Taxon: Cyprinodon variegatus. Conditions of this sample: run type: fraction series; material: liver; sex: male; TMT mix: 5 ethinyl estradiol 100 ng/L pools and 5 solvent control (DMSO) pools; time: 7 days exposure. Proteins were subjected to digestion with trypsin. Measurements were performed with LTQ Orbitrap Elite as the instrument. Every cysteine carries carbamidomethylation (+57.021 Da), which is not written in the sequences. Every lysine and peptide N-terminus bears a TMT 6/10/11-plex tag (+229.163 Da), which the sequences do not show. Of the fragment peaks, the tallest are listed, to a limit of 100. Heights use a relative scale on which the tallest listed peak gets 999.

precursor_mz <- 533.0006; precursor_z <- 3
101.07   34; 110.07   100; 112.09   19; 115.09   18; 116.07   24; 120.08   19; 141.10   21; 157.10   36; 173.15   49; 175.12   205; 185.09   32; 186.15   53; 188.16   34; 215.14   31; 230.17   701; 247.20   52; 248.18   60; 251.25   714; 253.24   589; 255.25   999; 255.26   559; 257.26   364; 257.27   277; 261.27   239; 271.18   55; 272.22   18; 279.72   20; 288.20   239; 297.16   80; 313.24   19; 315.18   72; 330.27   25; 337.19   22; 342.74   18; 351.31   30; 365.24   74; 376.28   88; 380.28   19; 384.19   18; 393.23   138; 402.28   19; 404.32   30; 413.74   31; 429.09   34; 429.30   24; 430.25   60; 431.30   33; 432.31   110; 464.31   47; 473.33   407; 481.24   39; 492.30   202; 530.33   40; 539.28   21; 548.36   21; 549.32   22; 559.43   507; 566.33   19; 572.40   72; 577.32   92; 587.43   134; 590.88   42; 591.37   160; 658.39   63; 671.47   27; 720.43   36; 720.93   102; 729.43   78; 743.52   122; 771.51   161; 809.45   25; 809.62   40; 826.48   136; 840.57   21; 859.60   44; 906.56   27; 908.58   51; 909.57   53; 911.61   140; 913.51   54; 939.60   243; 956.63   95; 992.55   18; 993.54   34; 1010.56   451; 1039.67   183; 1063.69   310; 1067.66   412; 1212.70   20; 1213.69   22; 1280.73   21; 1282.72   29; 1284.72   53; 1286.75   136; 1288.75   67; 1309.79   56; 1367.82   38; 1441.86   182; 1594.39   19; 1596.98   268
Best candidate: KPSPAQLELR
Estimated confidence: very high
Mods: only the fixed ones | Calculated monoisotopic mass: 1595.9765 Da | Taxon: Cyprinodon variegatus | Order taken from the database: none
Matched peaks: 101.07 immonium Q | 112.09 immonium R-17 | 175.12 y1 | 230.17 cleaved tag | 271.18 y2-17 | 288.20 y2 | 297.16 PAQ internal | 342.74 b2^2+ | 384.19 SPAQ internal | 413.74 y7^2+ | 481.24 PSPAQ internal | 530.33 y4 | 539.28 PAQLE internal | 559.43 a1 | 587.43 b1 | 590.88 b7^2+ | 658.39 y5 | 729.43 y6 | 743.52 a3 | 771.51 b3 | 809.45 y7-17 | 826.48 y7 | 911.61 a5 | 913.51 y8 | 939.60 b5 | 992.55 y9-18 | 993.54 y9-17 | 1010.56 y9 | 1039.67 a6 | 1067.66 b6 | 1309.79 b8 | 1596.98 prec